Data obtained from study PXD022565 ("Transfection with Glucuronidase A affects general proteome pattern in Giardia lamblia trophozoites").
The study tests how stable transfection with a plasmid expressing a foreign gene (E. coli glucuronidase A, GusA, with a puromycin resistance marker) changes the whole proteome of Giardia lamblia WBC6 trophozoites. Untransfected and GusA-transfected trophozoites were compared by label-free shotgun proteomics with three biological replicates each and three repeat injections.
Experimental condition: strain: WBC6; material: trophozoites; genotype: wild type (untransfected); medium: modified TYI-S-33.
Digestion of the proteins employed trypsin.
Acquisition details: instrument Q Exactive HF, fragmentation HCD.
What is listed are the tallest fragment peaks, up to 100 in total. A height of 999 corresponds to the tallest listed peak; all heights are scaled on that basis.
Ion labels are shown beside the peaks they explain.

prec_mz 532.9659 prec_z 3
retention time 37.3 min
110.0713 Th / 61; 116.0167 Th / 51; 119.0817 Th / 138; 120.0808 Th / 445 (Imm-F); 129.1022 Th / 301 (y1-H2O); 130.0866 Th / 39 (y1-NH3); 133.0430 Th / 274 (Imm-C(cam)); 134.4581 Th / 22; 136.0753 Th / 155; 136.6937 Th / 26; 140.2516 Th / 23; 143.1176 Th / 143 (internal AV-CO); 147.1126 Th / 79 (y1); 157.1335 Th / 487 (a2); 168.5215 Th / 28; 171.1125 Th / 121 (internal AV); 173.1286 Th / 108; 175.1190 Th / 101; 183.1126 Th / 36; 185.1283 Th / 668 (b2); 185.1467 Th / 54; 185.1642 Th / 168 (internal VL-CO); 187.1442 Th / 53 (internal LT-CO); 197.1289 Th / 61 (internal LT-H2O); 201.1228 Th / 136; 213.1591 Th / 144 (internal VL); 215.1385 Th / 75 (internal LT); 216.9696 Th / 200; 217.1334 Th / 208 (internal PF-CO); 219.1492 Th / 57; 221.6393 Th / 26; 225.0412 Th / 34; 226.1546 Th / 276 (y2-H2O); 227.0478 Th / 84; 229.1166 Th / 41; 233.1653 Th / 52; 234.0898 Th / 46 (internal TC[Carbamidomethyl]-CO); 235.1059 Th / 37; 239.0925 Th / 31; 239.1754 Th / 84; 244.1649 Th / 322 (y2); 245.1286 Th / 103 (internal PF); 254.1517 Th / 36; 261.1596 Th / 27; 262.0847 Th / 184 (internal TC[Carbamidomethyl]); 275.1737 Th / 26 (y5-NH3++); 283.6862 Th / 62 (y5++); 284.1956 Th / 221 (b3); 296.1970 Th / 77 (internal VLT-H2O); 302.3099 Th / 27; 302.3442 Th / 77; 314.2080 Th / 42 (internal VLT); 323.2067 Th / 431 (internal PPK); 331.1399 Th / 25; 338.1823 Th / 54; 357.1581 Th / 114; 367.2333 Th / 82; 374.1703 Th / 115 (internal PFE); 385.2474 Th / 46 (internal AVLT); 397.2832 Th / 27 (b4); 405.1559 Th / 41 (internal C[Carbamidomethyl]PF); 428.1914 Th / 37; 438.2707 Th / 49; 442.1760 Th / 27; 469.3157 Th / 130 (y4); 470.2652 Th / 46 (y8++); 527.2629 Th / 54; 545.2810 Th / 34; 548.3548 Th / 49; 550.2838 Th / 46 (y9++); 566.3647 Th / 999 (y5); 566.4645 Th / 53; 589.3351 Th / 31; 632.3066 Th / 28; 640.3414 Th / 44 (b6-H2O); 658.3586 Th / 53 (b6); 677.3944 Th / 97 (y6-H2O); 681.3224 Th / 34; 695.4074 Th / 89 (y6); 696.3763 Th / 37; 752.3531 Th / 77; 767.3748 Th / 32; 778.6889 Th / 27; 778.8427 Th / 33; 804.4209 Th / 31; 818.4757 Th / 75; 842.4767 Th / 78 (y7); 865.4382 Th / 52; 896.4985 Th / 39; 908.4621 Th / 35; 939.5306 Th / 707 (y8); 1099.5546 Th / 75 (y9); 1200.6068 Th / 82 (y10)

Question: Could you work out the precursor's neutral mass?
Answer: With 1.00728 as the proton mass, (m/z − 1.00728) × 3 = 1595.876 Da.

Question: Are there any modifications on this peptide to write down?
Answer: Yes, namely carbamidomethylation on C6.

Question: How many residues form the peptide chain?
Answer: A total of 14 residues.

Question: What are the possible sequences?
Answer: IAVLTC[Carbamidomethyl]PFEPPKPK
Chance of being right: 99%
Other candidates: none close

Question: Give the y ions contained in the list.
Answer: y1, y2, y4, y5, y6, y7, y8, y9 and y10.

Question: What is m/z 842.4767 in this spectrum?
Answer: Peak m/z 842.4767 -> y7: the last 7 residues (FEPPKPK), charge 1+.

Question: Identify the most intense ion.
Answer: m/z 566.3647 is y5: the last 5 residues (PPKPK), charge 1+.

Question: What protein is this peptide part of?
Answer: T-complex protein 1 subunit epsilon (QR46_4181, A0A132NPY1), residues 254 to 267.